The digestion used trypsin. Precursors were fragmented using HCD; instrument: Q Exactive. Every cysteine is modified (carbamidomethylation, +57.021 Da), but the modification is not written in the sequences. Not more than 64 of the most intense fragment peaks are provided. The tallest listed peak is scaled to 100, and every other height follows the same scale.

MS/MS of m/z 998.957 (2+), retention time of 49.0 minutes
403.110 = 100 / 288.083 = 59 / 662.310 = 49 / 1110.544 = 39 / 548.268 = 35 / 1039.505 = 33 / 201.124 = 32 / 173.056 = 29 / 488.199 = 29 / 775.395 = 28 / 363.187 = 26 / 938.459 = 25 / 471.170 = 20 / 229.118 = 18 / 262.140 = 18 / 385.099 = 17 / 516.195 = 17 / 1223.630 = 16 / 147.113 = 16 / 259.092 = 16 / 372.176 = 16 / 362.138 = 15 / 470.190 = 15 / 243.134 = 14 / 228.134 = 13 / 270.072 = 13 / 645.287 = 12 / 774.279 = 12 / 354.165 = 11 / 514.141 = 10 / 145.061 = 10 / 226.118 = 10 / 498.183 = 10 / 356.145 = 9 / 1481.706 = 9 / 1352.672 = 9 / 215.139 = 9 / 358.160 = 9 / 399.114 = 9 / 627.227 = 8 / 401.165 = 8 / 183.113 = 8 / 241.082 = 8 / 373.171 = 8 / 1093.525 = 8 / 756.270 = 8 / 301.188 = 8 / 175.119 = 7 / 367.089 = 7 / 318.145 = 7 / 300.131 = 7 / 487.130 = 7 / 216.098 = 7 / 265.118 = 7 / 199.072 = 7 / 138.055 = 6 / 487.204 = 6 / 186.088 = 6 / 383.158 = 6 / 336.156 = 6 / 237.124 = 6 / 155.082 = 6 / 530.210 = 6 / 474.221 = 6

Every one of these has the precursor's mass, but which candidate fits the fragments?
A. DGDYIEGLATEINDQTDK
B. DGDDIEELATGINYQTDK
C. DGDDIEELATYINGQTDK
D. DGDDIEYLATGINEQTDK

Best fit: C

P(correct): 0.99
Fragment assignments: a2 = 145.061, y1 = 147.113, b2 = 173.056, internal GQ = 186.088, internal DI-28 = 201.124, internal IE-28 = 215.139, internal IN = 228.134, internal DI = 229.118, internal TY-28 = 237.124, internal EE-18 = 241.082, internal IE = 243.134, internal EE = 259.092, y2 = 262.140, internal TY = 265.118, b3-18 = 270.072, b3 = 288.083, internal NGQ = 300.131, internal ATY-18 = 318.145, internal ATY = 336.156, internal IEE-18 = 354.165, internal DIE = 358.160, y3 = 363.187, internal IEE = 372.176, b4-18 = 385.099, internal GDDI = 401.165, b4 = 403.110, y4-17 = 474.221, internal DIEE = 487.204, a5 = 488.199, b5-18 = 498.183, b5 = 516.195, y5 = 548.268, b6-18 = 627.227, y6-17 = 645.287, y6 = 662.310, b7-18 = 756.270, b7 = 774.279, y7 = 775.395, y8 = 938.459, y9 = 1039.505, y10-17 = 1093.525, y10 = 1110.544, y11 = 1223.630, y12 = 1352.672, y13 = 1481.706